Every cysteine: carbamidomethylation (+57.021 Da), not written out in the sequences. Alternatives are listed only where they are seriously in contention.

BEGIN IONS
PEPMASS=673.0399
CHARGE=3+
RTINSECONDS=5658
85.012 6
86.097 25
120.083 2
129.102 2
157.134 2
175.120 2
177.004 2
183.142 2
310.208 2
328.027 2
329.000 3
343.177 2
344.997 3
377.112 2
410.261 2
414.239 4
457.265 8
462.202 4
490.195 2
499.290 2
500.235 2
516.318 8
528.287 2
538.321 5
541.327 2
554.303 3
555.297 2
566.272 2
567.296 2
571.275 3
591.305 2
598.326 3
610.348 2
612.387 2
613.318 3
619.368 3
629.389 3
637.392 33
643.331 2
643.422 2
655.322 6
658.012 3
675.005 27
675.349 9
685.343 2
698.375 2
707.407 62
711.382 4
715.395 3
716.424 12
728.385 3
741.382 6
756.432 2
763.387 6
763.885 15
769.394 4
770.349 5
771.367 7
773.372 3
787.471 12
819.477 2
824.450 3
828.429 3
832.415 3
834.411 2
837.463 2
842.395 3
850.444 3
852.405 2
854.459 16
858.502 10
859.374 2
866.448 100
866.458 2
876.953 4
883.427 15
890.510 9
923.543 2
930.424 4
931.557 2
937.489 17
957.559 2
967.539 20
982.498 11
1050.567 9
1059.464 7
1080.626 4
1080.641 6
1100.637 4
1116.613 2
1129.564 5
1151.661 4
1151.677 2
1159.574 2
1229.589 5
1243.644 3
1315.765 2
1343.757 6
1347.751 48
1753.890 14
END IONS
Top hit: IADEALQLLLAPNTPQGPR
Confidence in the match: 0.99
Next best: n/a
Modifications: none | Elemental formula: C89H149N25O28 | Theoretical neutral mass: 2016.1004 Da | Mass error: -1.2 ppm | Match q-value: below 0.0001 | Residues whose order the peaks leave open: I1-A5, N13-T14, P15-P18
Marked peaks:
m/z 86.097: imm. L/I
m/z 157.134: a2
m/z 175.120: y1
m/z 500.235: b5
m/z 554.303: y5
m/z 613.318: b6
m/z 741.382: b7
m/z 769.394: y7
m/z 854.459: b8
m/z 866.448: y8
m/z 937.489: y9
m/z 967.539: b9
m/z 1050.567: y10
m/z 1080.626: b10
m/z 1151.661: b11
Further peaks fit a co-eluting peptide: SFDHSVSVAEVAASIGAGLAK, 3+, precursor 672.69. Ions: y8 716.424, y9 787.471, y10 858.502, b9 930.424, y15 1343.757

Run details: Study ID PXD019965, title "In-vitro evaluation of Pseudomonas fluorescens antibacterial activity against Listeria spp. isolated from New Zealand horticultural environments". This sample is of Pseudomonas fluorescens origin. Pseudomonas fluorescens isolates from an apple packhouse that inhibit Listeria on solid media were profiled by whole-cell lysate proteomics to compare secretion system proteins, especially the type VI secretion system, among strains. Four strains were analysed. Experimental condition: material: cells; medium: BHI broth; time: 24 h growth; extract: whole-cell lysate, tryptic digest. The digesting enzyme was trypsin. For these measurements the instrument was TripleTOF 6600.